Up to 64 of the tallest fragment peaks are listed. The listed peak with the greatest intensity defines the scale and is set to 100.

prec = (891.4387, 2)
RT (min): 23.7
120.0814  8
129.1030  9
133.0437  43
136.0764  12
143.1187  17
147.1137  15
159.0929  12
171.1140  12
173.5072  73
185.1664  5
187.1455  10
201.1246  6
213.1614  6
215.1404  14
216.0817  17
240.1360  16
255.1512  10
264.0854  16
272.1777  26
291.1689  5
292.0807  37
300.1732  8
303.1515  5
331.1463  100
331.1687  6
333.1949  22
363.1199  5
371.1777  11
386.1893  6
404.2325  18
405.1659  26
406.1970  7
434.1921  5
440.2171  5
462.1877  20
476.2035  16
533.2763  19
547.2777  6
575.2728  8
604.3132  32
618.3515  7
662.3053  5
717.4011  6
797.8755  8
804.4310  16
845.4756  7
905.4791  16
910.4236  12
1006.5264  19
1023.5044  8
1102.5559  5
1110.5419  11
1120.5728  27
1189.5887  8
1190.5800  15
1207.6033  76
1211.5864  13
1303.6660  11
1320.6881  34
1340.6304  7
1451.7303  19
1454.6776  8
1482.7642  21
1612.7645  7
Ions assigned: [(147.1137, "y1 +K"), (333.1949, "y2 +W"), (404.2325, "y3 +A"), (533.2763, "y4 +E"), (604.3132, "y5 +A"), (717.4011, "y6 +I"), (804.4310, "y7 +S"), (905.4791, "y8 +T"), (1006.5264, "y9 +T"), (1120.5728, "y10 +N"), (1207.6033, "y11 +S"), (1320.6881, "y12 +L"), (1451.7303, "y13 +M"), (171.1140, "b2 +AV"), (331.1463, "b3 +C(cam)"), (462.1877, "b4 +M"), (575.2728, "b5 +L"), (662.3053, "b6 +S"), (129.1030, "y1-H2O"), (1102.5559, "y10-H2O"), (1189.5887, "y11-H2O"), (1190.5800, "y11-NH3"), (1303.6660, "y12-NH3"), (797.8755, "y14-NH3^2+"), (143.1187, "a2"), (303.1515, "a3"), (434.1921, "a4"), (547.2777, "a5"), (201.1246, "internal-LS"), (264.0854, "internal-C(cam)M-CO"), (292.0807, "internal-C(cam)M"), (405.1659, "internal-C(cam)ML"), (133.0437, "imm. C(cam)"), (159.0929, "imm. W")]
Shortlist:
- AVC(cam)MLSNTTSIAEAWK, probability 99%
PTMs: carbamidomethylation on C3
Molecular formula: C76H124N20O25S2
Bonds covered: 14 of 15
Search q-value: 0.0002
Observed mass: 1780.863 Da
Residues whose order the peaks leave open: A1-V2

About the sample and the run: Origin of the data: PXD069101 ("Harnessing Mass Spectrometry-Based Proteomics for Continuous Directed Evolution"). Organism: Saccharomyces cerevisiae. Yeast OrthoRep populations carrying the Arabidopsis methionine synthases AtMS1 or AtMS2 were continuously evolved under rising selenomethionine in methionine-free medium. Label-free untargeted proteomics compared evolved with unevolved (starter) populations of each enzyme to assess target enzyme abundance and host methionine metabolic adaptation. Sample details: method: nano C18 LC, Orbitrap Fusion DDA, label-free. Protease: trypsin. The method of fragmentation was HCD.